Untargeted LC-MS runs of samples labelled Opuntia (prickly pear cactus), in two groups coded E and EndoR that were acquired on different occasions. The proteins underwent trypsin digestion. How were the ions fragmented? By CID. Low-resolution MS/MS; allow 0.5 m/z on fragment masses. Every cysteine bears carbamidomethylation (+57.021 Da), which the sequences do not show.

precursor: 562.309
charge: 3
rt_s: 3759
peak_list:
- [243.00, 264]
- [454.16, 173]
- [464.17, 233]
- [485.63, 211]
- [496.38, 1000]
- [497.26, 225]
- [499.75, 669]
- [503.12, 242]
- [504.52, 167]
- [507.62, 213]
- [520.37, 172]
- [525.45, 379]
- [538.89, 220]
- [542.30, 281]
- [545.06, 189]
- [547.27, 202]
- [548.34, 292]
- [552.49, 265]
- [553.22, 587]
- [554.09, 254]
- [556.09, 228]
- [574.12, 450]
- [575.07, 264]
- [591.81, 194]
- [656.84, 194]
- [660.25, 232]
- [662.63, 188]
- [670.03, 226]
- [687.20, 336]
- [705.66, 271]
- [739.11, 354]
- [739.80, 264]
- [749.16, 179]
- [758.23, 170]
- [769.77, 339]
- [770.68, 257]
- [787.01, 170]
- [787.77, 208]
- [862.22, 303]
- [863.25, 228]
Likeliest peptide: KVEAELQEALANLEK
Chance of being right: 99%
Modified residues: none; Theoretical neutral mass: 1683.9043 Da; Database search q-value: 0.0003; Neutral mass: 1683.905 Da; Stretches of unproven order: K1-E8, N12-L13
Peak identities: y4 at 503.12, y5 at 574.12, y6 at 687.20, y7 at 758.23, b8++ at 464.17, b9++ at 499.75, b11++ at 591.81, b13++ at 705.66, b14++ at 769.77, b10-H2O++ at 547.27